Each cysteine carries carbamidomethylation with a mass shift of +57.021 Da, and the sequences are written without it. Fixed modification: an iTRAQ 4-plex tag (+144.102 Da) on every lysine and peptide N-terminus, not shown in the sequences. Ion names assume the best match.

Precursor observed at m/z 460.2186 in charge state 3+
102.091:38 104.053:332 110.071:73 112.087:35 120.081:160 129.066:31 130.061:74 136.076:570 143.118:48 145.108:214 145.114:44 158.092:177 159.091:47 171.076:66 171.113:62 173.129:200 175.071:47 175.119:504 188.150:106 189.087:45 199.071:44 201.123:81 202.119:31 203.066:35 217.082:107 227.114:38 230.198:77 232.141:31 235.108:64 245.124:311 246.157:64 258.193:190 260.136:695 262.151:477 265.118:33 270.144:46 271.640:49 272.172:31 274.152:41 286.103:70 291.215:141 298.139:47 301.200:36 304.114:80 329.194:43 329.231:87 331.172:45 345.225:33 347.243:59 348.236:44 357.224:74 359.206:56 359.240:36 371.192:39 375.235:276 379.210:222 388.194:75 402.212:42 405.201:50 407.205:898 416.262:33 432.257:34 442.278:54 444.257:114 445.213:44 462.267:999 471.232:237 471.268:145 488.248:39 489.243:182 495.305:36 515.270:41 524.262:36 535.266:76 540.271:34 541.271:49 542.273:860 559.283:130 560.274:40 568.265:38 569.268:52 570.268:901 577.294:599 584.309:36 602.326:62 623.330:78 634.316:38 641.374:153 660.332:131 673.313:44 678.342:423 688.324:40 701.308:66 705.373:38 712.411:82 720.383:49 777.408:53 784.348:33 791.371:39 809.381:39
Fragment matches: 104.05 [immonium M], 112.09 [immonium R-NH3], 120.08 [immonium F], 136.08 [immonium Y], 145.11 [whole tag], 158.09 [y1-NH3], 173.13 [internal-SI-CO], 175.07 [internal-DS-CO], 175.12 [y1], 189.09 [internal-TD-CO], 199.07 [internal-TD-H2O], 201.12 [internal-SI], 203.07 [internal-DS], 217.08 [internal-TD], 232.14 [a1], 245.12 [y2-NH3], 260.14 [b1], 262.15 [y2], 286.10 [internal-TDS-H2O], 304.11 [internal-TDS], 357.22 [y3-H2O], 375.24 [y3], 379.21 [a2], 407.21 [b2], 444.26 [y4-H2O], 462.27 [y4], 542.27 [a3], 559.28 [y5-H2O], 570.27 [b3], 577.29 [y5], 660.33 [y6-H2O], 673.31 [a4], 678.34 [y6], 701.31 [b4], 784.35 [b5-H2O], 791.37 [y7-H2O], 809.38 [y7]
Leading candidate: DFYMTDSISR
Certainty: confident
Runners-up: none
Chemical formula: C57[13C]3H91N14[15N]O20S
Calculated monoisotopic mass: 1377.6357 Da
Error: -1.2 ppm
Source protein: NADH-ubiquinone oxidoreductase 75 kDa subunit, mitochondrial (Ndufs1, Q91VD9)
Species: Mus musculus
Neutral mass: 1377.634 Da
Residues whose order the peaks leave open: none

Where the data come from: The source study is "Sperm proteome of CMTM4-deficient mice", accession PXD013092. Organism(s): Mus musculus. Pooled sperm proteins reduced with DTT, alkylated with iodoacetamide, trypsin digested overnight, iTRAQ labelled; analysed on a Q Exactive. The sample: material: sperm; itraq mix: Cmtm4 knockout and wild type. Protease used: trypsin. Instrument of acquisition: Q Exactive.